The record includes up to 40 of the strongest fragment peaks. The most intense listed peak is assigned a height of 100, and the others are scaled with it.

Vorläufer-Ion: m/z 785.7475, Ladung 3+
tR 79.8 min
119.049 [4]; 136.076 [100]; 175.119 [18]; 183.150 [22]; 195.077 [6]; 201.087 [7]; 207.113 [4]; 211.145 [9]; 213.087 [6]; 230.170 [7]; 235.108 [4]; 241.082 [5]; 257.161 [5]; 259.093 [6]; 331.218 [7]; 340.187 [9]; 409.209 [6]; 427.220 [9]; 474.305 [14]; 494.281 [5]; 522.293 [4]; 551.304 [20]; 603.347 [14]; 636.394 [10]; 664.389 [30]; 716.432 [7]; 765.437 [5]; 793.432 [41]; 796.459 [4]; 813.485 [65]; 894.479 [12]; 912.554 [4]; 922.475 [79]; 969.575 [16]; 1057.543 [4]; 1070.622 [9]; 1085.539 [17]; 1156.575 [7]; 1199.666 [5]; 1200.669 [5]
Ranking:
1) (+229.16)-TYGLEEYAETGVPIESIVR: high, 99%
Modified residues: a TMT 6/10/11-plex tag on the N-terminus
Calculated mass: 2354.2208 Da
Share of listed intensity explained: 96%
Cleavages seen: 16 of 18
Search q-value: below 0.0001
Source protein: Aspartyl-tRNA synthetase, mitochondrial, isoform D (AspRS-m, M9PDL2)
Position in protein: 510-528
Annotated peaks:
  175.12 y1
  474.31 y4
  603.35 y5
  716.43 y6
  813.49 y7
  912.55 y8
  969.58 y9
  1070.62 y10
  1199.67 y11
  331.22 b1
  494.28 b2
  551.30 b3
  664.39 b4
  793.43 b5
  922.48 b6
  1085.54 b7
  1156.58 b8
  257.16 y2-NH3
  796.46 y7-NH3
  636.39 a4
  765.44 a5
  894.48 a6
  1057.54 a7
  183.15 internal PI-CO
  201.09 internal AE
  207.11 internal YA-CO
  211.15 internal PI
  235.11 internal YA
  241.08 internal EE-H2O
  259.09 internal EE
  340.19 internal PIE
  427.22 internal PIES
  136.08 immonium Y
  230.17 intact tag
  1200.67 y11 13C

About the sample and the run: The sample analysed here came from Drosophila melanogaster. Experimental condition: extract: iPOND streptavidin pull-down of EdU-labelled nascent chromatin; multiplexed conditions: EdU pulse and thymidine chase replicates. Enzyme: trypsin. Fragmentation used: HCD.